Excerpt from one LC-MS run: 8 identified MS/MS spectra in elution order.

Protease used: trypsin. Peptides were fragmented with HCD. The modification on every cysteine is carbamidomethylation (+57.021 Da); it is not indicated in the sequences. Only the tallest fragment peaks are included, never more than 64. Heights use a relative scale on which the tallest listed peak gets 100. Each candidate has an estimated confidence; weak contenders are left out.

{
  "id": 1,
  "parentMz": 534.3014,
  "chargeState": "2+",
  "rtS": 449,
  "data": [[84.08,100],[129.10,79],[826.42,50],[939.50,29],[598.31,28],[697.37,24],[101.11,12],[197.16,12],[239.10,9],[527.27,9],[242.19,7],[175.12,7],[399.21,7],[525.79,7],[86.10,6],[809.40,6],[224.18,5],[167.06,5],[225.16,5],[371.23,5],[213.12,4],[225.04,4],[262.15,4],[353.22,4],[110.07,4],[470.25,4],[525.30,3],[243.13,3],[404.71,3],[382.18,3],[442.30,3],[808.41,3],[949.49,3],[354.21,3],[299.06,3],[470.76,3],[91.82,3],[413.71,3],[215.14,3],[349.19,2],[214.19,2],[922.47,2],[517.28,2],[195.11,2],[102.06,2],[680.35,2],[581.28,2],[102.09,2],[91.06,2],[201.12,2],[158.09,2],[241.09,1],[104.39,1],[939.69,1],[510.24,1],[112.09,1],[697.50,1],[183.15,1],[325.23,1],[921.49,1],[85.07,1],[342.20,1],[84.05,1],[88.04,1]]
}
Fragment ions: y1 +R (175.12) | y2 +S (262.15) | y3 +H (399.21) | y4 +Q (527.27) | y5 +A (598.31) | y6 +V (697.37) | y6++ (349.19) | y7 +E (826.42) | y7++ (413.71) | y8 +L (939.50) | b2 +KL (242.19) | b3 +E (371.23) | y1-NH3 (158.09) | y3-NH3 (382.18) | y4-NH3 (510.24) | y5-NH3 (581.28) | y6-NH3 (680.35) | y7-H2O (808.41) | y7-NH3 (809.40) | y7-H2O++ (404.71) | y8-H2O (921.49) | y8-NH3 (922.47) | b2-H2O (224.18) | b2-NH3 (225.16) | b3-H2O (353.22) | b3-NH3 (354.21) | a1 (101.11) | a2 (214.19) | precursor-H2O++ (525.30) | precursor-NH3++ (525.79) | int LE-CO (215.14) | int LE (243.13) | int LEV (342.20) | immonium E-H2O (84.05) | immonium K-NH3 (84.08) | immonium L/I (86.10) | immonium E (102.06) | immonium H (110.07) | immonium R-NH3 (112.09)
Candidates, best first:
* KLEVAQHSR (0.99)

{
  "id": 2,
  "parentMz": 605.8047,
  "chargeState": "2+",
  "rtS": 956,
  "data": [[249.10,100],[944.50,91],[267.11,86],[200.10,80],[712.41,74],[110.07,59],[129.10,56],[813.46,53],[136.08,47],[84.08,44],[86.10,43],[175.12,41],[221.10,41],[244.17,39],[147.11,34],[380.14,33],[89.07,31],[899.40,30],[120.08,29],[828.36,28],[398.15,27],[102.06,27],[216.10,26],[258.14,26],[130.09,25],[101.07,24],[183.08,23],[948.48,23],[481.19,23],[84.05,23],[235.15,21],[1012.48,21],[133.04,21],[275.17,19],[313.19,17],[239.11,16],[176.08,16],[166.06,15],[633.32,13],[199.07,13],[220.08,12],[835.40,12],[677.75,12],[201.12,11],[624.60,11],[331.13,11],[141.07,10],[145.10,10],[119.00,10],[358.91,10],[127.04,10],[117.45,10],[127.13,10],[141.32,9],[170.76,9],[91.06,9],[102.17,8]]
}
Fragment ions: y1 +R (175.12) | y6 (712.41) | y7 +T (813.46) | y8 +M (944.50) | b2 +EH (267.11) | b3 +M (398.15) | b2-H2O (249.10) | b3-H2O (380.14) | b4-H2O (481.19) | a1 (102.06) | a2 (239.11) | int QLA (313.19) | immonium E-H2O (84.05) | immonium L/I (86.10) | immonium Q (101.07) | immonium H (110.07)
Candidates, best first:
* EHMTPQQLAR (0.90)

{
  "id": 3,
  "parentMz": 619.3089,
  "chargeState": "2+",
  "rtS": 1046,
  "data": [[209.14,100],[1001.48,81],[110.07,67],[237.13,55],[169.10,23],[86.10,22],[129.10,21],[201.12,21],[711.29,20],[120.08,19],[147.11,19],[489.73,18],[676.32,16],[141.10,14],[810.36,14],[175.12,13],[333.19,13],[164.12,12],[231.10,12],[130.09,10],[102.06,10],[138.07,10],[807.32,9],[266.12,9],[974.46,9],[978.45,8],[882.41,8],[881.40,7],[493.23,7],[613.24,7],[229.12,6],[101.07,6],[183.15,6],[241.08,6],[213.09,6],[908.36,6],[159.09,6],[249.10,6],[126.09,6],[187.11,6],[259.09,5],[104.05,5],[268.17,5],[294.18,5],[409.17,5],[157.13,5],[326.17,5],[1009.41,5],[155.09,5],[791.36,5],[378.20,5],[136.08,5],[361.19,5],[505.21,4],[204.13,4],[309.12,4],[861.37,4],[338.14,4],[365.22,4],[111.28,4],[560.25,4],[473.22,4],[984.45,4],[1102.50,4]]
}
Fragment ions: y1 +R (175.12) | y5 (676.32) | y6 +D (791.36) | y8 +PL (1001.48) | b2 +HV (237.13) | y8-NH3 (984.45) | a2 (209.14) | int LD-CO (201.12) | int LD (229.12) | int PLD (326.17) | immonium L/I (86.10) | immonium Q (101.07) | immonium M (104.05) | immonium H (110.07)
Candidates, best first:
* HVPLDQMQNR (0.90)

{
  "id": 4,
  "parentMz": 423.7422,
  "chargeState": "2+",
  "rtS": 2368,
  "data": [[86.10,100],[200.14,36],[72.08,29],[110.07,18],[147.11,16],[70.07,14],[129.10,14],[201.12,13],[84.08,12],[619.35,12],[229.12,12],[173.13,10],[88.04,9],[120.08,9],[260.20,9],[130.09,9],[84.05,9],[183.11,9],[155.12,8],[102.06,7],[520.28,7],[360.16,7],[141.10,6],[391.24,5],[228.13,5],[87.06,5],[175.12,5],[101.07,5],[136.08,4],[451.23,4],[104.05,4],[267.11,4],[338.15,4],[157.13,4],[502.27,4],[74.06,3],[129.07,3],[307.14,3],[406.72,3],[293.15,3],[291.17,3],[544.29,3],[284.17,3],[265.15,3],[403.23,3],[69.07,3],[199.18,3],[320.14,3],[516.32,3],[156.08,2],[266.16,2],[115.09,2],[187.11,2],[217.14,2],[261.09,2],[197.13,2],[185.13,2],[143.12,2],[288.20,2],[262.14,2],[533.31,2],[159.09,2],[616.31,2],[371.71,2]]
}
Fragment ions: y1 +K (147.11) | y2 +L (260.20) | y3 +M (391.24) | y4 +E (520.28) | y5 +V (619.35) | b2 +NI (228.13) | y1-H2O (129.10) | y1-NH3 (130.09) | y4-H2O (502.27) | a1 (87.06) | a2 (200.14) | int VE-CO (201.12) | int VE (229.12) | int EM (261.09) | int VEM (360.16) | immonium V (72.08) | immonium E-H2O (84.05) | immonium K-NH3 (84.08) | immonium L/I (86.10) | immonium E (102.06) | immonium M (104.05)
Candidates, best first:
* NIVEMLK (0.95)

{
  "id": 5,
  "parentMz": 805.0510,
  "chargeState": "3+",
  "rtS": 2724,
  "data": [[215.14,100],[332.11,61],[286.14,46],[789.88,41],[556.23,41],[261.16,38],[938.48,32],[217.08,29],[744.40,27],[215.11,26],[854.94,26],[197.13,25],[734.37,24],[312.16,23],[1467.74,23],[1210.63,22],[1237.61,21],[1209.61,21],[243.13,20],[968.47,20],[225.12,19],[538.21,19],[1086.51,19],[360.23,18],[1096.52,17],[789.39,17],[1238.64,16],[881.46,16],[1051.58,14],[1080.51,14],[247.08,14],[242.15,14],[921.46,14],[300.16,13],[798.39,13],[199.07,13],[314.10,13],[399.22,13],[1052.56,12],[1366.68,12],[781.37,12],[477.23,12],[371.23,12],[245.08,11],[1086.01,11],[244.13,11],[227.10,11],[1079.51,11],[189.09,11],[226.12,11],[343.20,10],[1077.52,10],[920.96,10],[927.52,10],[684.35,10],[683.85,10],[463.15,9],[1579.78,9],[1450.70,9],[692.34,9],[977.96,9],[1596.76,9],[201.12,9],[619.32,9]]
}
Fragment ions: y2 +NK (261.16) | y3 +V (360.23) | y8 (744.40) | y9 +H (881.46) | y10 +G (938.48) | y11 +L (1051.58) | y13 +GE (1237.61) | y13++ (619.32) | y14 +E (1366.68) | y14++ (683.85) | y15 +T (1467.74) | y15++ (734.37) | y16++ +Q (798.39) | y17++ +L (854.94) | y19++ +DM (977.96) | y21++ +SE (1086.01) | b2 +EL (243.13) | y2-NH3 (244.13) | y3-NH3 (343.20) | y10-NH3 (921.46) | y15-NH3 (1450.70) | y16-H2O++ (789.39) | y16-NH3++ (789.88) | b2-H2O (225.12) | b3-H2O (312.16) | b5-H2O (556.23) | a2 (215.14) | int SE-CO (189.09) | int SE-H2O (199.07) | int LS (201.12) | int SE (217.08) | int LQ (242.15) | int ED (245.08) | int DM (247.08) | int GEL (300.16) | int SED-H2O (314.10) | int SED (332.11) | int SEDM (463.15) | y14++ M+1 (684.35) | y21++ M+1 (1086.51)
Candidates, best first:
* ELSEDMLQTEGELGHGNGGVVNK (0.99)
Apparently also in the isolation window: VDAILQYSQLNESK, charge 2, m/z 804.42; its peaks: b2 (215.11) | b3 (286.14) | b4 (399.22) | y4 (477.23) | y8 (968.47) | y10 (1209.61)

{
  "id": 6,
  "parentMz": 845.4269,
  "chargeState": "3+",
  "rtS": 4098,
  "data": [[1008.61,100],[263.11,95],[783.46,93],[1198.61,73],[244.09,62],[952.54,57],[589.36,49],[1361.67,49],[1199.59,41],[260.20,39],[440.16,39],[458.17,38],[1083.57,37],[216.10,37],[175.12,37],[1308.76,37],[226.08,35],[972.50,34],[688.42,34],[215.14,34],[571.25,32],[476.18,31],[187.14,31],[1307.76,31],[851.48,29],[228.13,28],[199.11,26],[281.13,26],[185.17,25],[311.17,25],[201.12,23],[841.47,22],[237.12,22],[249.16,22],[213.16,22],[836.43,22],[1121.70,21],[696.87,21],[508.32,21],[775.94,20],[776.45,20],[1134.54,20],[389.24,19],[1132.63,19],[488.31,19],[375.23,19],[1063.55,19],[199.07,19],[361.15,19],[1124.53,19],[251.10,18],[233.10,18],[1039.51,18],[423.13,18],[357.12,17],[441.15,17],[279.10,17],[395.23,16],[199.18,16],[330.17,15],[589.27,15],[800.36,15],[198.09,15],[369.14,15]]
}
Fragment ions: y2 +IK (260.20) | y3 +D (375.23) | y4 +L (488.31) | y5 +T (589.36) | y6 +V (688.42) | y7 +Y (851.48) | y8 +T (952.54) | y9 +M (1083.57) | y10 +D (1198.61) | y11 +Y (1361.67) | y15-H2O++ (836.43) | a2 (249.16) | int GGT-H2O (198.09) | int GGT (216.10) | int IGG (228.13) | int TLD (330.17)
Candidates, best first:
* YLVPEDKIGGTYDMTYVTLDIK (0.90)

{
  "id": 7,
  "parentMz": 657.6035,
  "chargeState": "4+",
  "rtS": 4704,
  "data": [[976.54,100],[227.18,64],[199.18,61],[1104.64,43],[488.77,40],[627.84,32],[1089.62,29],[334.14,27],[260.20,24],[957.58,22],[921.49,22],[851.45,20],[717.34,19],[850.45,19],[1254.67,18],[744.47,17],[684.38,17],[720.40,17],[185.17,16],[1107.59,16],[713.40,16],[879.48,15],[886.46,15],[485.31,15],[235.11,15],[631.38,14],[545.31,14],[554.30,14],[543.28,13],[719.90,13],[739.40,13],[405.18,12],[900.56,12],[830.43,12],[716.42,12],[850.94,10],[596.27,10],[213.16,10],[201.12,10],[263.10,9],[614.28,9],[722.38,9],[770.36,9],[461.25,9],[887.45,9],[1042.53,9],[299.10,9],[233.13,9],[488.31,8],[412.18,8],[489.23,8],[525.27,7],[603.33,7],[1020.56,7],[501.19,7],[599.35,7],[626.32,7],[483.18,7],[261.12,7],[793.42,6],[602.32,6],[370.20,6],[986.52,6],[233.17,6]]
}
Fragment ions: y2 +LK (260.20) | y4 +PQ (485.31) | y5 +N (599.35) | y6 +N (713.40) | y7 +H (850.45) | y8 +A (921.49) | y8++ (461.25) | y9 +V (1020.56) | y10 +S (1107.59) | y10++ (554.30) | y11 +F (1254.67) | y11++ (627.84) | y12++ +I (684.38) | y13++ +A (719.90) | y14++ +F (793.42) | y15++ +D (850.94) | y16++ +A (886.46) | y18++ +TV (986.52) | b2 +IL (227.18) | b5 +DNS (543.28) | b10 (1042.53) | b5-H2O (525.27) | b7-H2O (739.40) | a2 (199.18) | int SL (201.12) | int FS (235.11) | int DF (263.10) | int ADF (334.14) | int ADFA (405.18) | y13++ M+1 (720.40) | y15++ M+1 (851.45)
Candidates, best first:
* ILDNSLTVADFAIFSVAHNNPQLK (0.99)
Apparently also in the isolation window: LILPYLDLDIK, charge 2, m/z 658.40; its peaks: y4 (488.31) | y5 (603.33) | y6 (716.42) | y7 (879.48) | y8 (976.54) | y9 (1089.62)

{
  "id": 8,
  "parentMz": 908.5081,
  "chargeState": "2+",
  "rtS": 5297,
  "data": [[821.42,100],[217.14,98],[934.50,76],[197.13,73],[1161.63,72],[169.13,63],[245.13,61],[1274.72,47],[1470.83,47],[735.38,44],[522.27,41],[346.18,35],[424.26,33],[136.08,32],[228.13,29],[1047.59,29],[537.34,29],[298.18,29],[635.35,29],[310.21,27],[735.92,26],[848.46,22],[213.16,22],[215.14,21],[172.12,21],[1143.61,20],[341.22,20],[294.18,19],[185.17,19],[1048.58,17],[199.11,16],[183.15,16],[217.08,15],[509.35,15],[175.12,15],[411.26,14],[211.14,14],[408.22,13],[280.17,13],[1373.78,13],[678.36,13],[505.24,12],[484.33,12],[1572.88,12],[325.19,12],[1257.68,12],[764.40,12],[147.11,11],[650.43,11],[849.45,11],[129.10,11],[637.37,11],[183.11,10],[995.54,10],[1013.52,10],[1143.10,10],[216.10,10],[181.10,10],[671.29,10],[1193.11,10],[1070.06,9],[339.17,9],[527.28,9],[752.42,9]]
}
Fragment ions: y1 +K (147.11) | y2 +F (294.18) | y3 +N (408.22) | y4 +N (522.27) | y5 +I (635.35) | y6 +E (764.40) | y7 +G (821.42) | y8 +L (934.50) | y9 +L (1047.59) | y10 +N (1161.63) | y11 +I (1274.72) | y12 +V (1373.78) | y13 +P (1470.83) | y13++ (735.92) | b2 +ML (245.13) | b3 +T (346.18) | y1-H2O (129.10) | y4-NH3 (505.24) | y11-NH3 (1257.68) | b6-H2O (637.37) | a2 (217.14) | int PV-CO (169.13) | int TP-H2O (181.10) | int VI-CO (185.17) | int PV (197.13) | int TP (199.11) | int VI (213.16) | int LT (215.14) | int IN (228.13) | int TPV-H2O (280.17) | int TPV (298.18) | int PVI (310.21) | int INL (341.22) | int LTPV (411.26) | int PVIN (424.26) | int PVINL (537.34) | int PVINLL (650.43)
Candidates, best first:
* MLTPVINLLGEINNFK (0.99)
Apparently also in the isolation window: TDEDPINPFSQVFILRPNNQGSYFIGNEIFR, charge 4, m/z 907.71; its peaks: y1 (175.12) | b2 (217.08) | b6 (671.29) | y5 (678.36) | y6 (735.38) | y7 (848.46) | y8 (995.54)